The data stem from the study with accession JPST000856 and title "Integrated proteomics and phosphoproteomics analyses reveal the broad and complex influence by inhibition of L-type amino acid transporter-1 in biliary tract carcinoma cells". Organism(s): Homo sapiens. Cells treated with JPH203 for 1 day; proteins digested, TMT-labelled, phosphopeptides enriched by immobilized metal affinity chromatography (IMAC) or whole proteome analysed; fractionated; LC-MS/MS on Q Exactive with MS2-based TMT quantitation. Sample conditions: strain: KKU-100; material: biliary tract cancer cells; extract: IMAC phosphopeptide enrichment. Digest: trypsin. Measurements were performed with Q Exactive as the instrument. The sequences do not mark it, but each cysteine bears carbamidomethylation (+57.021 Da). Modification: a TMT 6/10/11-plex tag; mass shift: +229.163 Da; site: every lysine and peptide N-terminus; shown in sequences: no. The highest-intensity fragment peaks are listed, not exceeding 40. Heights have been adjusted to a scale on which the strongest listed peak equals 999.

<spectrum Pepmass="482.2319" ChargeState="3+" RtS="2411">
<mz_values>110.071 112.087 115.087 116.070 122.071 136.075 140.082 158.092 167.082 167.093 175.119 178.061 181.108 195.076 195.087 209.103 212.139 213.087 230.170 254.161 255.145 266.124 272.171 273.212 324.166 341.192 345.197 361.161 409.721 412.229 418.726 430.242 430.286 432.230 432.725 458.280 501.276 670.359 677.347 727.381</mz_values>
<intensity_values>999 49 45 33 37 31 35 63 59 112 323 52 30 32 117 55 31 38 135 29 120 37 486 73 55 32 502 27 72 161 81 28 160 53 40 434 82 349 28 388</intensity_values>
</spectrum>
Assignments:
175.119 → y1 +R
272.171 → y2 +P
345.197 → b1 +D
458.280 → b2 +L
670.359 → b4 +PD
727.381 → b5 +G
432.725 → b6^2 +H
158.092 → y1-NH3
254.161 → y2-H2O
255.145 → y2-NH3
341.192 → y3-H3PO4
412.229 → y4-H3PO4
677.347 → y7-H3PO4
430.286 → a2
167.093 → internal GH-CO
181.108 → internal HA-CO
195.087 → internal GH
209.103 → internal HA
213.087 → internal PD
266.124 → internal GHA
110.071 → immonium H
112.087 → immonium R-NH3
230.170 → tag ion
Best candidate: DLPDGHAAS[Phospho]PR (firm)
Modified residues: phosphorylation on S9
Elemental formula: C55[13C]4H95N17[15N]O22P
Monoisotopic mass: 1443.6710 Da
Share of listed intensity explained: 85%
Bond coverage: 7 of 10
Protein: Calmodulin-regulated spectrin-associated protein 3 (CAMSAP3, Q9P1Y5)
Residues: 326-336
Taxon: Homo sapiens